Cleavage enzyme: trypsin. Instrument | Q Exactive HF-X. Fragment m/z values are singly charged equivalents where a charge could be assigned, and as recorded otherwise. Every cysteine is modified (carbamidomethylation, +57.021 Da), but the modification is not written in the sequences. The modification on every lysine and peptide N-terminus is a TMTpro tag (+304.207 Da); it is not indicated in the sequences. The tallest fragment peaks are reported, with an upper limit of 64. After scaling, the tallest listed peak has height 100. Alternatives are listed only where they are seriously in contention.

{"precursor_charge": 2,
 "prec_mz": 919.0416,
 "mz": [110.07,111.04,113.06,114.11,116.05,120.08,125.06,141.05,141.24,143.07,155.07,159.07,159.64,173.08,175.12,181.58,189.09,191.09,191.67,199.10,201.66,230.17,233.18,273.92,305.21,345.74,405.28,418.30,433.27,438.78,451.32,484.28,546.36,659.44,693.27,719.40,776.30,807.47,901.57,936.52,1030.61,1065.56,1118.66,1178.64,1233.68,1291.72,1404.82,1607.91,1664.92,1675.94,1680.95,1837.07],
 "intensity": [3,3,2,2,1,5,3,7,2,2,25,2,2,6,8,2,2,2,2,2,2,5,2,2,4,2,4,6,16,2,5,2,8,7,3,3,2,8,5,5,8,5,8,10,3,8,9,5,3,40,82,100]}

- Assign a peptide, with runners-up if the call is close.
  QLILEEIFTSLAR, confident, 99%

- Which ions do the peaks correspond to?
  120.08,immonium F
175.12,y1
305.21,cleaved tag
405.28,a1
433.27,b1
546.36,b2
659.44,b3
807.47,y7
901.57,b5
936.52,y8
1030.61,b6
1065.56,y9
1178.64,y10
1291.72,y11
1404.82,y12
1837.07,prec

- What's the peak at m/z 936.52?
  The ion observed at m/z 936.52 is y8. It represents the last 8 residues (EIFTSLAR), charge 1+.

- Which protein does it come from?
  Nipped-B-like protein (NIPBL, A0A9F3QVB3), residues 1408 to 1420.

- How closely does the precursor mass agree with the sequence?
  Theoretical m/z 919.0413; mass error +0.3 ppm.

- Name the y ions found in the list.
  y1, y7, y8, y9, y10, y11 and y12.